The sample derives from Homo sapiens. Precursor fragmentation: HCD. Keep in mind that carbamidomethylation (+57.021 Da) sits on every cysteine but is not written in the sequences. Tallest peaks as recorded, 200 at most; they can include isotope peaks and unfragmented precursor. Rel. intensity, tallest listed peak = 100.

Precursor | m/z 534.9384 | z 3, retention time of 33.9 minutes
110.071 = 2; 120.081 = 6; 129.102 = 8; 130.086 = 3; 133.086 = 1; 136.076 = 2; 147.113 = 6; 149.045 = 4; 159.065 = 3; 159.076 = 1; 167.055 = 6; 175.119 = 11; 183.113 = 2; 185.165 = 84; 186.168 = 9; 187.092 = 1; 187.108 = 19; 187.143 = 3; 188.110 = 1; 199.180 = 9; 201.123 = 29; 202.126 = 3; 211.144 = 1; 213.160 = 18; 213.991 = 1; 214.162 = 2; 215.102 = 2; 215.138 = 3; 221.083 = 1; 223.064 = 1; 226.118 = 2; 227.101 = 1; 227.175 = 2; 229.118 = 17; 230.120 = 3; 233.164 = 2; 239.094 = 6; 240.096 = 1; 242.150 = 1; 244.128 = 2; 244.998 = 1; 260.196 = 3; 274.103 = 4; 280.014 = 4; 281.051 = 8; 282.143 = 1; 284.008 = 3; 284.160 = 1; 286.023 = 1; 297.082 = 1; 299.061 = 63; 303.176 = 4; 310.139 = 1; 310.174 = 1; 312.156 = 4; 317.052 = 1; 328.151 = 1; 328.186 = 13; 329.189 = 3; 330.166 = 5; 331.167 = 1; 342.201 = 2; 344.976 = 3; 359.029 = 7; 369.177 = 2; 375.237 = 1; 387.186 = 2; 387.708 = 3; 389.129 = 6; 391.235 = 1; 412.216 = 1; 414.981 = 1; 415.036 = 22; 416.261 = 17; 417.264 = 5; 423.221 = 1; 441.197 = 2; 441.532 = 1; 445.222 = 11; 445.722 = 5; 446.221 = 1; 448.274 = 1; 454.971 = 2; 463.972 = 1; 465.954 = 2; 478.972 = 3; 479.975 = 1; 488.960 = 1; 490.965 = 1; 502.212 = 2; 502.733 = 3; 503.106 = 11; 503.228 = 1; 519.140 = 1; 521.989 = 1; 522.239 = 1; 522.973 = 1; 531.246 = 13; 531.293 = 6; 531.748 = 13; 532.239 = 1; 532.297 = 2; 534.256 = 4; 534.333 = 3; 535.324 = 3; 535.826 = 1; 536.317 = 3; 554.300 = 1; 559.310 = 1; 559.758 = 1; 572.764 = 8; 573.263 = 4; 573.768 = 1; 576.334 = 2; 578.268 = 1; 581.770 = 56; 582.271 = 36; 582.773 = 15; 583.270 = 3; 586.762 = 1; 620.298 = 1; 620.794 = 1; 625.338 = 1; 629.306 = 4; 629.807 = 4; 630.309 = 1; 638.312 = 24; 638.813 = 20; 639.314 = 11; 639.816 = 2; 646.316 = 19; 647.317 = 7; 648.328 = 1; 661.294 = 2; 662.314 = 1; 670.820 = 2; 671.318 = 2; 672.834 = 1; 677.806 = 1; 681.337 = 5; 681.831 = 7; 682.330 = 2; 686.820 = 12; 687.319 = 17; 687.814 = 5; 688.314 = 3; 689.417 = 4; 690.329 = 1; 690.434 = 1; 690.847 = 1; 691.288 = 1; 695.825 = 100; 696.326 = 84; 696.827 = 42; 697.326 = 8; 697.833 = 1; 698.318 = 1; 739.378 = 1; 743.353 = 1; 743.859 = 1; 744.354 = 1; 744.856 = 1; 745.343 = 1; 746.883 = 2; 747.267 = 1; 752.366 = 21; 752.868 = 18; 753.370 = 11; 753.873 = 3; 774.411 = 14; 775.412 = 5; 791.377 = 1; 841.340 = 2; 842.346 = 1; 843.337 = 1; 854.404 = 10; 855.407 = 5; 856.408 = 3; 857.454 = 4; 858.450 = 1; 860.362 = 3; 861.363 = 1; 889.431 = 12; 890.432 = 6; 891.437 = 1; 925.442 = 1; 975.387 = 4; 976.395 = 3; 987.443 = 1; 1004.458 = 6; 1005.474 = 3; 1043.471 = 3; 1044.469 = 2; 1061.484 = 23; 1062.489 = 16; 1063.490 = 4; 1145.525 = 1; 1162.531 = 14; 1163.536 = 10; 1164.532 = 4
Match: VIDLTGDDKDDLQR
Match confidence: almost certain
Chemical formula: C66H111N19O27 | Calculated monoisotopic mass: 1601.7897 Da | Precursor error: +2.3 ppm | Share of listed intensity explained: 73% | Bonds covered: 13 of 13 | From protein: Ubiquitin carboxyl-terminal hydrolase 25 (USP25, Q9UHP3) | Residues: 91-104 | Species: Homo sapiens | Observed mass: 1601.793 Da | Stretches of unproven order: none
What each peak is: 159.076 -> TG internal, 175.119 -> y1, 185.165 -> a2, 186.168 -> a2 isotope, 187.143 -> LT-CO internal, 201.123 -> ID-CO internal, 202.126 -> ID-CO internal isotope, 213.160 -> b2, 214.162 -> b2 isotope, 215.138 -> LT internal, 229.118 -> ID internal, 230.120 -> ID internal isotope, 242.150 -> LQ internal, 244.128 -> DK internal, 274.103 -> TGD internal, 303.176 -> y2, 310.174 -> b3-H2O, 312.156 -> DLT-H2O internal, 328.186 -> b3, 329.189 -> b3 isotope, 330.166 -> DLT internal, 331.167 -> DLT internal isotope, 342.201 -> IDL internal, 387.186 -> DLTG internal, 387.708 -> y6^2+, 389.129 -> TGDD internal, 416.261 -> y3, 417.264 -> y3 isotope, 445.222 -> y7^2+, 445.722 -> y7^2+ isotope, 446.221 -> y7^2+ 2nd isotope, 502.733 -> y8^2+, 522.239 -> y9-H2O^2+, 531.246 -> y9^2+, 531.293 -> y4, 531.748 -> y9^2+ isotope, 532.297 -> y4 isotope, 572.764 -> y10-H2O^2+, 573.263 -> y10-H2O^2+ isotope, 573.768 -> y10-H2O^2+ 2nd isotope, 581.770 -> y10^2+, 582.271 -> y10^2+ isotope, 582.773 -> y10^2+ 2nd isotope, 583.270 -> y10^2+ 3rd isotope, 629.306 -> y11-H2O^2+, 629.807 -> y11-H2O^2+ isotope, 630.309 -> y11-H2O^2+ 2nd isotope, 638.312 -> y11^2+, 638.813 -> y11^2+ isotope, 639.314 -> y11^2+ 2nd isotope, 639.816 -> y11^2+ 3rd isotope, 646.316 -> y5, 647.317 -> y5 isotope, 686.820 -> y12-H2O^2+, 687.319 -> y12-NH3^2+, 687.814 -> y12-NH3^2+ isotope, 688.314 -> y12-NH3^2+ 2nd isotope, 695.825 -> y12^2+, 696.326 -> y12^2+ isotope, 696.827 -> y12^2+ 2nd isotope, 697.326 -> y12^2+ 3rd isotope, 752.366 -> y13^2+, 752.868 -> y13^2+ isotope, 753.370 -> y13^2+ 2nd isotope, 753.873 -> y13^2+ 3rd isotope, 774.411 -> y6, 775.412 -> y6 isotope, 889.431 -> y7, 890.432 -> y7 isotope, 891.437 -> y7 2nd isotope, 987.443 -> y8-NH3, 1004.458 -> y8, 1043.471 -> y9-H2O, 1044.469 -> y9-H2O isotope, 1061.484 -> y9, 1062.489 -> y9 isotope, 1063.490 -> y9 2nd isotope, 1162.531 -> y10, 1163.536 -> y10 isotope, 1164.532 -> y10 2nd isotope